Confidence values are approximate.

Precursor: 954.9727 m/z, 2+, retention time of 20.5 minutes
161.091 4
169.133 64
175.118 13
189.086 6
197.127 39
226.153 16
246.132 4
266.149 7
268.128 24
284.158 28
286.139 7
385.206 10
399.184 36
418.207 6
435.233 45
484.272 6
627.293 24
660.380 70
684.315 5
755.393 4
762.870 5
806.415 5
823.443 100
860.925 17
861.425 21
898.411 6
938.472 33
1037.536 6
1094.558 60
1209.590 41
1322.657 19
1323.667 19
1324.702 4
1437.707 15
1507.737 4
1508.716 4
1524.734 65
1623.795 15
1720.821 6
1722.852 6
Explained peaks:
175.118: y1 +R
435.233: y3 +PY
660.380: y5 +PK
823.443: y6 +Y
938.472: y7 +D
1037.536: y8 +V
1094.558: y9 +G
1209.590: y10 +D
1322.657: y11 +L
1437.707: y12 +D
1524.734: y13 +S
762.870: y13^2+
1623.795: y14 +V
860.925: y15^2+ +P
189.086: b2 +TS
286.139: b3 +P
385.206: b4 +V
418.207: y3-NH3
806.415: y6-NH3
268.128: b3-H2O
161.091: a2
169.133: int. PV-CO
197.127: int. PV
226.153: int. PK
266.149: int. SPV-H2O
284.158: int. SPV
399.184: int. PVSD
627.293: int. PVSDLD
861.425: y15^2+ iso1
1323.667: y11 iso1
Peptide candidates:
1. TSPVSDLDGVDYPKPYR (confidence 99%)
Mass error: +2.3 ppm
Intensity explained: 94%
Bonds covered: 13 of 16
Observed mass: 1907.931 Da
Residues the ladder does not order: T1-S2, P13-K14, P15-Y16

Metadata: Enzyme: trypsin. Fragmented by HCD.